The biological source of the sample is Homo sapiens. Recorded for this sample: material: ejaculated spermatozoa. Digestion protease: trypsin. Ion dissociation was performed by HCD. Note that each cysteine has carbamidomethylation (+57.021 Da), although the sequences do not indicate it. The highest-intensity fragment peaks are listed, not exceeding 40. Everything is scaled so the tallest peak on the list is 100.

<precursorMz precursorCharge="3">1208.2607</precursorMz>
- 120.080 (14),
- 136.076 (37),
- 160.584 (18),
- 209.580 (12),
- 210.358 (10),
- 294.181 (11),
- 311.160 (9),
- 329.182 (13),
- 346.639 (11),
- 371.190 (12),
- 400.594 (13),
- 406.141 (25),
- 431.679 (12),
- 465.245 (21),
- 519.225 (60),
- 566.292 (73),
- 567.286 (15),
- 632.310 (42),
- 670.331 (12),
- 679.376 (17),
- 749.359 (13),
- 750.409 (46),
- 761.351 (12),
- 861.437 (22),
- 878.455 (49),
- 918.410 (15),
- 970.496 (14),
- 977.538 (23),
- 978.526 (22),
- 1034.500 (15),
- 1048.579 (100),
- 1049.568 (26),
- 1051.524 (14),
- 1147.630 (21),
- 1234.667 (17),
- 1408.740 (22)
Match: FTNLCLDAVCGYLVELQSMSSSVAVQAITGNFK
Reliability: 90%
Modified residues: only the fixed ones | Theoretical neutral mass: 3621.7517 Da | Error: +2.4 ppm | Cleavages seen: 12 of 32 | Protein's organism: Homo sapiens | Observed mass: 3621.760 Da
Assigned peaks:
- 120.080 (14) (imm. F),
- 136.076 (37) (imm. Y),
- 160.584 (18) (unknown),
- 209.580 (12) (unknown),
- 210.358 (10) (unknown),
- 294.181 (11) (y2),
- 311.160 (9) (unknown),
- 329.182 (13) (internal TNL),
- 346.639 (11) (unknown),
- 371.190 (12) (internal ELQ),
- 400.594 (13) (unknown),
- 406.141 (25) (unknown),
- 431.679 (12) (unknown),
- 465.245 (21) (y4),
- 519.225 (60) (unknown),
- 566.292 (73) (y5),
- 567.286 (15) (unknown),
- 632.310 (42) (unknown),
- 670.331 (12) (unknown),
- 679.376 (17) (y6),
- 749.359 (13) (b6),
- 750.409 (46) (y7),
- 761.351 (12) (unknown),
- 861.437 (22) (y8-NH3),
- 878.455 (49) (unknown),
- 918.410 (15) (b8-NH3),
- 970.496 (14) (unknown),
- 977.538 (23) (y9),
- 978.526 (22) (unknown),
- 1034.500 (15) (b9),
- 1048.579 (100) (y10),
- 1049.568 (26) (unknown),
- 1051.524 (14) (unknown),
- 1147.630 (21) (y11),
- 1234.667 (17) (y12),
- 1408.740 (22) (y14)